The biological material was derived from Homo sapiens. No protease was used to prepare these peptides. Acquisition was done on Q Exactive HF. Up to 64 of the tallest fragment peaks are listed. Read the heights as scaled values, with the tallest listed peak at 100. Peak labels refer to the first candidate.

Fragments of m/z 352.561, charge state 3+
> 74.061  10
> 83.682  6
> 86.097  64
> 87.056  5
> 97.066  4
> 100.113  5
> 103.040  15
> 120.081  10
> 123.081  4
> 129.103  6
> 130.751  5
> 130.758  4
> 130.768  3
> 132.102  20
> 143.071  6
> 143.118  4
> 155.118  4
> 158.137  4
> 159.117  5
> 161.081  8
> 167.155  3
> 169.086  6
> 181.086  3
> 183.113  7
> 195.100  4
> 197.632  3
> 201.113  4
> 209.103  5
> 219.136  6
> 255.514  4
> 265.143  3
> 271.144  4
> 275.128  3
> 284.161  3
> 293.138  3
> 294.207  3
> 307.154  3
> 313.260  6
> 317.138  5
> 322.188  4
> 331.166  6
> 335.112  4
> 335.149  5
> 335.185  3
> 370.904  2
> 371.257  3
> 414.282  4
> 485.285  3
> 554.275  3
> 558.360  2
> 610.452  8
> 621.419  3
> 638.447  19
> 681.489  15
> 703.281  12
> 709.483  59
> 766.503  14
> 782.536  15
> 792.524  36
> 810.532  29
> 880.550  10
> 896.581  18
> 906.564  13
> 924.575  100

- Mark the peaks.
  y1+ +L at 132.102; b5+ at 638.447; b6+ +A at 709.483; b7+ +T at 810.532; b8+ +N at 924.575; b5-NH3+ at 621.419; b7-H2O+ at 792.524; b8-H2O+ at 906.564; a5+ at 610.452; a6+ at 681.489; a7+ at 782.536; a8+ at 896.581; imm. T at 74.061; imm. L/I at 86.097; imm. N at 87.056

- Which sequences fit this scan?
  RRILVATNL, probable, 95%